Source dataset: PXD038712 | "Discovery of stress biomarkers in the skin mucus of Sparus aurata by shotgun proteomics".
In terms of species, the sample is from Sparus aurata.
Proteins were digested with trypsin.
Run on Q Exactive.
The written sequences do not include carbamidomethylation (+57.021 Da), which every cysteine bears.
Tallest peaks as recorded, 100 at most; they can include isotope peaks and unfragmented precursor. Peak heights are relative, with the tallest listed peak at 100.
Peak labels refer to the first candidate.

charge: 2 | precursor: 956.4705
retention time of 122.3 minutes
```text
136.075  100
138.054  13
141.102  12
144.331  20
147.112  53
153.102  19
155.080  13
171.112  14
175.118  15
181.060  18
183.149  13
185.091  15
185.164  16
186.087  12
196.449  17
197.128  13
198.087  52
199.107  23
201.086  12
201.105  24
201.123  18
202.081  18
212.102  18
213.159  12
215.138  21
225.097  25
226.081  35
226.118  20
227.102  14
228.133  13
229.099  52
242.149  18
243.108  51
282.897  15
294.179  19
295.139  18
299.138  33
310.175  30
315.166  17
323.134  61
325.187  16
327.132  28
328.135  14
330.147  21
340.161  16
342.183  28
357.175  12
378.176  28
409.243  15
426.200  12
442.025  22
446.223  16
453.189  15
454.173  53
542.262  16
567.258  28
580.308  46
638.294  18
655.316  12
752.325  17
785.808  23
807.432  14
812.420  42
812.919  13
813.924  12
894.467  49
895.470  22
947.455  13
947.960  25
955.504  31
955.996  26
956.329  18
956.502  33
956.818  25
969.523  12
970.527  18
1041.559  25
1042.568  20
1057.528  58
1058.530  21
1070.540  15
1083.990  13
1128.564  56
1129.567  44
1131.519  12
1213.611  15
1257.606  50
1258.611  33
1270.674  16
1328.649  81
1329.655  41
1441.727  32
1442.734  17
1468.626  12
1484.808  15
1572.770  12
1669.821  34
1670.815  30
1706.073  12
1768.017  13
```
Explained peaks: y1 +K = 147.112 | y2 +Y = 310.175 | y3 +V = 409.243 | y5 +GN = 580.308 | y7 +NL = 807.432 | y8 +S = 894.467 | y9 +Y = 1057.528 | y10 +A = 1128.564 | y11 +E = 1257.606 | y12 +A = 1328.649 | y13 +L = 1441.727 | y14 +M = 1572.770 | y15 +P = 1669.821 | b2 +QN = 243.108 | b3 +P = 340.161 | b6 +MLA = 655.316 | b2-H2O = 225.097 | b2-NH3 = 226.081 | b3-NH3 = 323.134 | b4-H2O = 453.189 | b4-NH3 = 454.173 | b5-NH3 = 567.258 | b6-NH3 = 638.294 | prec-H2O++ = 947.455 | int LG = 171.112 | int AE = 201.086 | int PM-CO = 201.105 | int SN = 202.081 | int NP = 212.102 | int NL = 228.133 | int PM = 229.099 | int SNL = 315.166 | int PML = 342.183 | int PMLAE = 542.262 | imm. Y = 136.075 | y8 isotope = 895.470 | prec-H2O++ isotope = 947.960 | y9 isotope = 1058.530 | y10 isotope = 1129.567 | y11 isotope = 1258.611 | y12 isotope = 1329.655 | y13 isotope = 1442.734 | y15 isotope = 1670.815
Peptide: QNPMLAEAYSNLGNVYK, probability 99%
Mods: none
Elemental formula: C84H130N22O27S
Calculated monoisotopic mass: 1910.9196 Da
Mass error: +3.6 ppm
Explained intensity: 57%
Bonds covered: 13 of 16
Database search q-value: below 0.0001
Observed mass: 1910.926 Da
Order not fixed by the main ion series: Q1-N2, N11-L12, G13-N14